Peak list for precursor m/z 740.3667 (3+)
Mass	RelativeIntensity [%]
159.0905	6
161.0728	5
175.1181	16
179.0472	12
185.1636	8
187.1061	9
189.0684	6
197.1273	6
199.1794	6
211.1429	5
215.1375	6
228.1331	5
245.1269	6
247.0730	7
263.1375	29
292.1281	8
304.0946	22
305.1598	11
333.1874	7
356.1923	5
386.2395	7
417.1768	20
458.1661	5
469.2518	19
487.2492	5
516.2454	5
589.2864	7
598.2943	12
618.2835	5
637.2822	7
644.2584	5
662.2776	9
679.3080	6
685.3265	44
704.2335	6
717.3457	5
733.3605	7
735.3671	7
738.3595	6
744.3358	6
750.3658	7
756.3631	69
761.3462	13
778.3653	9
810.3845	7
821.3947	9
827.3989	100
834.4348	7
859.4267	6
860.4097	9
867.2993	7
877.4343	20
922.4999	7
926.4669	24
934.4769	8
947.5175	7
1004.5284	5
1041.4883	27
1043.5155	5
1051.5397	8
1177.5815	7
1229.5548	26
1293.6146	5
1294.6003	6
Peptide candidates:
1. AGYTDK[Carbamyl]VVIGMDVAASEFFR: 90%
Elemental formula: C99H151N25O31S
Calculated mass: 2218.0729 Da
Precursor error: +2.4 ppm
Matched intensity: 64%
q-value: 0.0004
Protein: Alpha-enolase (ENO1, P06733)
Taxon: Homo sapiens
Observed mass: 2218.078 Da
Peak labels:
175.1181,y1
469.2518,y3
598.2943,y4
685.3265,y5
756.3631,y6
827.3989,y7
926.4669,y8
1041.4883,y9
1229.5548,y11
292.1281,b3
778.3653,b7
877.4343,b8
1293.6146,b12
305.1598,y2-NH3
738.3595,y6-H2O
662.2776,b6-NH3
761.3462,b7-NH3
859.4267,b8-H2O
860.4097,b8-NH3
487.2492,b9-NH3++
161.0728,internal GM-CO
189.0684,internal GM
247.0730,internal MD
304.0946,internal GMD
417.1768,internal IGMD

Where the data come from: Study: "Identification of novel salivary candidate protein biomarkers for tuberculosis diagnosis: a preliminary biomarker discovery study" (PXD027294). Taxon: Homo sapiens. Salivary proteins methanol/chloroform precipitated, FASP trypsin digestion, C18 desalting; nanoLC C18 (60 min 6-40% acetonitrile gradient) on Q Exactive Orbitrap, top-10 data-dependent acquisition, positive mode. Sample details: material: saliva. Digestion protease: trypsin. Note that the data were acquired on Q Exactive with HCD fragmentation.